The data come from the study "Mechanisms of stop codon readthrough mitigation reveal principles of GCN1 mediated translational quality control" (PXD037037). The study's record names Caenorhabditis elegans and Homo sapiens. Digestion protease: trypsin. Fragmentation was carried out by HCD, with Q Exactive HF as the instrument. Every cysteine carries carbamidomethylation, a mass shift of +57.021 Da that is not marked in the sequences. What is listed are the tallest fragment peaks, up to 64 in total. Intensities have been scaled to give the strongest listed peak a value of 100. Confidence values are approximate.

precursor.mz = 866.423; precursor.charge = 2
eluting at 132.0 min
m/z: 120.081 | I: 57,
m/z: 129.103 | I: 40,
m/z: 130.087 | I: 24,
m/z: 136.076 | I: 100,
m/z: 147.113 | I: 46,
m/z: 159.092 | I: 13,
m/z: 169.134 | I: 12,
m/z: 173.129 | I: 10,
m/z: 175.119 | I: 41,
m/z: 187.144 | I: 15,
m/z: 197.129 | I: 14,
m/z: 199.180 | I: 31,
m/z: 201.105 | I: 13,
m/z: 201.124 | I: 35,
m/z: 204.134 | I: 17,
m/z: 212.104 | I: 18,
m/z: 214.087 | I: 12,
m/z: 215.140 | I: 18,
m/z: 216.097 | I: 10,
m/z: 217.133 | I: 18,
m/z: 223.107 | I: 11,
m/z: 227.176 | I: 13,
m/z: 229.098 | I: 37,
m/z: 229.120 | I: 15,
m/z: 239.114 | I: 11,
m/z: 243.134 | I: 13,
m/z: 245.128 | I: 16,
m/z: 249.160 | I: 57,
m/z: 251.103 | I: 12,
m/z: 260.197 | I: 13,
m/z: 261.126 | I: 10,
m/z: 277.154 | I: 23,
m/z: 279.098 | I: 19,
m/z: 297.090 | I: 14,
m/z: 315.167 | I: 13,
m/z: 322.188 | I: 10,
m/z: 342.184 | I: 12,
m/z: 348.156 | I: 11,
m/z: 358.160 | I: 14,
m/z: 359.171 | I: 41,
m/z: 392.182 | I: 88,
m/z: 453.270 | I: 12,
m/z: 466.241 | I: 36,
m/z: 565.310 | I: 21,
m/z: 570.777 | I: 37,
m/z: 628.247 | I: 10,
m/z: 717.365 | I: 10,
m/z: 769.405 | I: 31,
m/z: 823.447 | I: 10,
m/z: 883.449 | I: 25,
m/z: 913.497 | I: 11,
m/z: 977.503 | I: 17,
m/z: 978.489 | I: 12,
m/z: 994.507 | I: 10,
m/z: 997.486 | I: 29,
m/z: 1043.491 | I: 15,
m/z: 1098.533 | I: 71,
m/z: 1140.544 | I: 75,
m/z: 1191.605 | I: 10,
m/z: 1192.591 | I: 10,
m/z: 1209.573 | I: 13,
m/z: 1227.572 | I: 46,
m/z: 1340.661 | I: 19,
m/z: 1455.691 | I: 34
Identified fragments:
120.08: Imm-F
136.08: Imm-Y
175.12: y1
201.12: internal DL-CO
215.14: internal LE-CO
216.10: internal TN
229.12: internal DL
243.13: internal LE
249.16: a2
251.10: internal YD-CO
277.15: b2
279.10: internal YD
322.19: y2
358.16: internal DLE
392.18: b3
466.24: y4
565.31: y5
769.41: y7
883.45: y8
997.49: y9
1098.53: y10
1209.57: y11-H2O
1227.57: y11
1340.66: y12
1455.69: y13
Suggested sequence: LYDLETNNGFVGSFR
P(correct): 0.99
Mods: none; Calculated mass: 1730.8264 Da; Matched intensity: 54%; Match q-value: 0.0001; From protein: Ras-related protein Rab (glo-1, G5EBF0); Position in protein: 142-156; Order not shown by the fragments: L1-Y2, G9-F10, G12-S13